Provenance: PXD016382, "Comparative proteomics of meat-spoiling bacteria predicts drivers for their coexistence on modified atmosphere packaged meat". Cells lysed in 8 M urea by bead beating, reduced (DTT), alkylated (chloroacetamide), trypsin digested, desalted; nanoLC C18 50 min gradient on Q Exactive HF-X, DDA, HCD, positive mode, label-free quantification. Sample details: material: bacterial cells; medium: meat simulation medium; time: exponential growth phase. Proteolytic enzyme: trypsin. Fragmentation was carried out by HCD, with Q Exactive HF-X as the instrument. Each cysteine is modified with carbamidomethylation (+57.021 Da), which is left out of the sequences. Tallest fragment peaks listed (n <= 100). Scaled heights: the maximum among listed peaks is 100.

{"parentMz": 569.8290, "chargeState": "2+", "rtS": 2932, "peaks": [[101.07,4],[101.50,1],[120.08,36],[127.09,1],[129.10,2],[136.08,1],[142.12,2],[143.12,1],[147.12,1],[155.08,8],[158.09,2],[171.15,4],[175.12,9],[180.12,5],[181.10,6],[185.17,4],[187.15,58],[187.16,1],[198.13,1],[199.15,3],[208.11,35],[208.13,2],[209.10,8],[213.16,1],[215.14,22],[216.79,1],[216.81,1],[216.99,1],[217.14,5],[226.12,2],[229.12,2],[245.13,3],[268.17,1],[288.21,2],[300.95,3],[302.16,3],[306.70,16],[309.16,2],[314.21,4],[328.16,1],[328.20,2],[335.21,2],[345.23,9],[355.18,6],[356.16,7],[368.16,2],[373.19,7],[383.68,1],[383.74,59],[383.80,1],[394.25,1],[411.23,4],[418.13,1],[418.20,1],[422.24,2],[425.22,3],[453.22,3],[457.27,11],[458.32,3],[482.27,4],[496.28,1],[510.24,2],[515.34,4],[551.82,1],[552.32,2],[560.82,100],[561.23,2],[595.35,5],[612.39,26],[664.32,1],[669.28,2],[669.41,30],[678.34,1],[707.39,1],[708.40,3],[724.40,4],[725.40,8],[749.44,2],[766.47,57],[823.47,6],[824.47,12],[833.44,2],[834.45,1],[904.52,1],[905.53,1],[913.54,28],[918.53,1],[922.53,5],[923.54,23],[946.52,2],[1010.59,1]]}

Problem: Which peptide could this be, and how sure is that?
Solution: QPFPGPGLGIR (confidence 99%)

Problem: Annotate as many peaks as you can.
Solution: 101.07 [a1+], 120.08 [F immonium], 127.09 [PG-CO internal], 155.08 [PG internal], 158.09 [y1-NH3+], 175.12 [y1+], 198.13 [a2+], 208.11 [b2-H2O+], 209.10 [b2-NH3+], 217.14 [PF-CO internal], 226.12 [b2+], 245.13 [PF internal], 268.17 [PGL internal], 288.21 [y2+], 302.16 [FPG internal], 306.70 [y6++], 309.16 [PGPG internal], 328.20 [y3-NH3+], 335.21 [y7++], 345.23 [y3+], 355.18 [b3-H2O+], 356.16 [b3-NH3+], 373.19 [b3+], 383.74 [y8++], 422.24 [PGPGL internal], 453.22 [b4-NH3+], 457.27 [y9++], 458.32 [y4+], 510.24 [b5-NH3+], 515.34 [y5+], 560.82 [p-H2O++], 612.39 [y6+], 664.32 [b7-NH3+], 669.41 [y7+], 749.44 [y8-NH3+], 766.47 [y8+], 833.44 [b9-H2O+], 913.54 [y9+], 946.52 [b10-H2O+], 1010.59 [y10+]
Probable second peptide in the scan: TIVVEIATYK [z=2] - 147.12 [y1+], 215.14 [b2+], 314.21 [b3+], 411.23 [y3+], 482.27 [y4+], 595.35 [y5+], 724.40 [y6+], 823.47 [y7+], 922.53 [y8+]